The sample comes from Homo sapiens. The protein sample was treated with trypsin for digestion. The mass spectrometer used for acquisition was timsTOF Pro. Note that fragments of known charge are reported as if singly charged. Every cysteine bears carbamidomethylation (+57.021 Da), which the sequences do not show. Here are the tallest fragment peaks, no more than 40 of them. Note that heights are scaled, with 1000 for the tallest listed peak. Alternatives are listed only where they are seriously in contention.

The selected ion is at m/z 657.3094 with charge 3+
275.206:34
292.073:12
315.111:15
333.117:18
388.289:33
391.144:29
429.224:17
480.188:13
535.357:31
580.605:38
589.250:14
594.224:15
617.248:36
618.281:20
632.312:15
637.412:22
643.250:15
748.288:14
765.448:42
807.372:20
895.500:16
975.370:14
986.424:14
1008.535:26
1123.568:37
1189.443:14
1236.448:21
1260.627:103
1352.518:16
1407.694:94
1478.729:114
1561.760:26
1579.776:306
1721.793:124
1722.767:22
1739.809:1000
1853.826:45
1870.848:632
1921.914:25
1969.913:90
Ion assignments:
y2	275.206
y3	388.289
y4	535.357
y6	765.448
y8	1008.535
y9	1123.568
y10	1260.627
y11	1407.694
y12	1478.729
y13	1579.776
y14	1739.809
y14 3+	580.605
y15	1870.848
b3	391.144
y13-H2O	1561.760
y14-H2O	1721.793
y14-NH3	1722.767
y15-NH3	1853.826
b10-H2O 2+	594.224
parent	1969.913
internal CTAF	480.188
Best candidate: VMCTAFHDNEETFLKK (prob. 99%)
Modifications: only the fixed ones
Elemental formula: C86H132N22O27S2
Explained intensity: 89%
Bonds covered: 12 of 15
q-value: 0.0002
Protein match: Albumin (ALB, P02768)
Species: Homo sapiens
Peptide ends: one end was not made by the enzyme